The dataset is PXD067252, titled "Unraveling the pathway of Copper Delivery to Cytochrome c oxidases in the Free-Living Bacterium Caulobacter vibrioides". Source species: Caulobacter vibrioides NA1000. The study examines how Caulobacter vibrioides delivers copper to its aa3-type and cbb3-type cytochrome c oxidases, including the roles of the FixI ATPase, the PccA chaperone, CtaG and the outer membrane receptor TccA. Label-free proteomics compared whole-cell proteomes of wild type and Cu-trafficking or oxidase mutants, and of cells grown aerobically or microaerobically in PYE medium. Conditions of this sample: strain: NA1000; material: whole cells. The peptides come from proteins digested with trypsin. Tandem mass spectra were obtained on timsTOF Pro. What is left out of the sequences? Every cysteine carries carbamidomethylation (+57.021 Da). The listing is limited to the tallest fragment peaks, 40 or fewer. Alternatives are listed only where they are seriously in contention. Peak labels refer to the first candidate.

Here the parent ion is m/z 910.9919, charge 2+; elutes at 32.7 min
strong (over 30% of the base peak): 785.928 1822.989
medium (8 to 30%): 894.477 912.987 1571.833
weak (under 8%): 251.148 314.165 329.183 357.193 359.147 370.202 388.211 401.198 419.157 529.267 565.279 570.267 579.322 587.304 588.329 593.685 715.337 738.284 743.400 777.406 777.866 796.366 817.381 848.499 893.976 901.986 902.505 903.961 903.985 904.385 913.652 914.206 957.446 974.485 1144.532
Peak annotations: {"b2": 251.15, "int. AGVT": 329.18, "b3-H2O": 370.20, "b3": 388.21, "b5-NH3": 570.27, "y5": 579.32, "b5": 587.30, "b7": 743.40, "y15-NH3++": 777.41, "y15++": 785.93, "y8": 848.50, "precursor-H2O++": 901.99}
Candidate: HLHQAGVTEAVVVTGFR
Assignment confidence: very likely, 90%
Not ruled out: none
Elemental formula: C81H129N25O23; Monoisotopic mass: 1819.9693 Da; Stretches of unproven order: H1-L2, Q4-A5, G6-V7, T8-E9, A10-V12, V13-R17